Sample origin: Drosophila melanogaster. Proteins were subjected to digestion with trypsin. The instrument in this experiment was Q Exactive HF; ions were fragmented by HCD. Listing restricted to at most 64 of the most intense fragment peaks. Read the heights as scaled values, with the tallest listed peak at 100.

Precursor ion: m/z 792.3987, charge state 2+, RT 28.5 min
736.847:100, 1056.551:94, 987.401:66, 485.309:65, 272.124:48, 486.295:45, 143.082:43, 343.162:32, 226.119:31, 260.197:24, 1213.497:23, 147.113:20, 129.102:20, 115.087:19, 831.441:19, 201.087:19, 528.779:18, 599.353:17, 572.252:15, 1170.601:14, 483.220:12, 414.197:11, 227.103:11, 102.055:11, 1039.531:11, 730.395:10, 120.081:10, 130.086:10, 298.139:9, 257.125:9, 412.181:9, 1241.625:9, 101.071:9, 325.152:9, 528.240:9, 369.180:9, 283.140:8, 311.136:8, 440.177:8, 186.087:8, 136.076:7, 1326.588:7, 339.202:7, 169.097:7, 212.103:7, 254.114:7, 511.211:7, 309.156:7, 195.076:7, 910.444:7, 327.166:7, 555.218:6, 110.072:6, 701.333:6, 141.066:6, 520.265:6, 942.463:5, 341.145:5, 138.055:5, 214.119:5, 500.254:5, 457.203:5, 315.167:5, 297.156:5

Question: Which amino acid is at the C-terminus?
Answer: It is lysine (K).

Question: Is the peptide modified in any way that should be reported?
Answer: No, nothing to report.

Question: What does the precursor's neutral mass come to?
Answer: Multiplying (m/z − 1.00728) by 2 gives a neutral mass of 1582.783 Da.

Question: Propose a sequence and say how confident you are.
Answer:
1) AAEAANPQTMNPQLK [0.99]

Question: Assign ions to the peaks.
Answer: 101.07 [immonium Q]; 102.06 [immonium E]; 115.09 [a2]; 129.10 [y1-H2O]; 130.09 [y1-NH3]; 143.08 [b2]; 147.11 [y1]; 186.09 [int(AN)]; 201.09 [int(AE)]; 212.10 [int(NP)]; 226.12 [int(PQ)]; 254.11 [b3-H2O]; 257.13 [int(AAN)]; 260.20 [y2]; 272.12 [b3]; 283.14 [int(ANP)]; 309.16 [int(PQT-H2O)]; 315.17 [a4]; 325.15 [b4-H2O]; 327.17 [int(PQT)]; 339.20 [int(PQL)]; 343.16 [b4]; 414.20 [b5]; 485.31 [y4]; 511.21 [b6-NH3]; 520.27 [y9-NH3++]; 528.24 [b6]; 528.78 [y9++]; 572.25 [int(PQTMN)]; 599.35 [y5]; 730.40 [y6]; 831.44 [y7]; 942.46 [y8-NH3]; 1039.53 [y9-NH3]; 1056.55 [y9]; 1170.60 [y10]; 1241.63 [y11]

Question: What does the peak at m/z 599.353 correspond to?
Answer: The annotation at m/z 599.353 is y5, which stands for the last 5 residues (NPQLK), charge 1+.

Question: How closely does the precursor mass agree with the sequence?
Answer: We calculate m/z 792.3959, so the error is +3.5 ppm.

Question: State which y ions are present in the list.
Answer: y1, y2, y4, y5, y6, y7, y9, y10 and y11.